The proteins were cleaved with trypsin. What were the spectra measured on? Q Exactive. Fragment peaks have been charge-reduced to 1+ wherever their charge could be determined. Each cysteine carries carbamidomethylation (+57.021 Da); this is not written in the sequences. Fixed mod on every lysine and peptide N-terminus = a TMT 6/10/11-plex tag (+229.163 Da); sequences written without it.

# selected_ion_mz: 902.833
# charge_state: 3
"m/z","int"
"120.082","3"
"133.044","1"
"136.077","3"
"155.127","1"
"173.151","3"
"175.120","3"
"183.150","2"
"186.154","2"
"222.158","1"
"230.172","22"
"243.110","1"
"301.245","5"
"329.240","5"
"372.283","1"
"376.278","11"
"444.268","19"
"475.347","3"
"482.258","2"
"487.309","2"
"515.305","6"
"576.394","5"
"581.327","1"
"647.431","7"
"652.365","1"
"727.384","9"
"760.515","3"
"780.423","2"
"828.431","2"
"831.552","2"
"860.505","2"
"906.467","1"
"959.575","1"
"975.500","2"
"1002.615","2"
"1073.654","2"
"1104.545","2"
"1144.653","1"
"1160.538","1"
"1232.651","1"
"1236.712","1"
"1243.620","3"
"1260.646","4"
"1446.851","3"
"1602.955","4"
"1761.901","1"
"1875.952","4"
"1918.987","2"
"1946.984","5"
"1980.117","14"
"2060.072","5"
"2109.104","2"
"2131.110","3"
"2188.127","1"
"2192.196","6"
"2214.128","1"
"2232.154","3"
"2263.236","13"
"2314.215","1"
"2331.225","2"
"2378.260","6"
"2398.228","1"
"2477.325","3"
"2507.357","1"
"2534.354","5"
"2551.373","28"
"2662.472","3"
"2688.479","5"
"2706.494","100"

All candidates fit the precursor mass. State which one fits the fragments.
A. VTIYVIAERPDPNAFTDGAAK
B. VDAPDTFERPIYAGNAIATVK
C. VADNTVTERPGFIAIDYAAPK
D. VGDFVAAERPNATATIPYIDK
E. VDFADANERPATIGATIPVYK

B: VDAPDTFERPIYAGNAIATVK.

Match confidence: 99%
Annotation:
120.08 → imm F
136.08 → imm Y
230.17 → intact tag
243.11 → int AGN
301.25 → a(1)+
329.24 → b(1)+
376.28 → y(1)+
444.27 → b(2)+
475.35 → y(2)+
487.31 → a(3)+
515.31 → b(3)+
576.39 → y(3)+
647.43 → y(4)+
727.38 → b(5)+
760.52 → y(5)+
828.43 → b(6)+
831.55 → y(6)+
975.50 → b(7)+
1002.62 → y(8)+
1073.65 → y(9)+
1104.55 → b(8)+
1232.65 → a(9)+
1236.71 → y(10)+
1243.62 → b(9)-NH3+
1260.65 → b(9)+
1446.85 → y(12)+
1602.96 → y(13)+
1761.90 → b(14)+
1875.95 → b(15)+
1918.99 → a(16)+
1946.98 → b(16)+
1980.12 → y(16)+
2060.07 → b(17)+
2131.11 → b(18)+
2192.20 → y(18)+
2214.13 → b(19)-H2O+
2232.15 → b(19)+
2263.24 → y(19)+
2314.22 → b(20)-NH3+
2331.23 → b(20)+
2378.26 → y(20)+
2706.49 → precursor+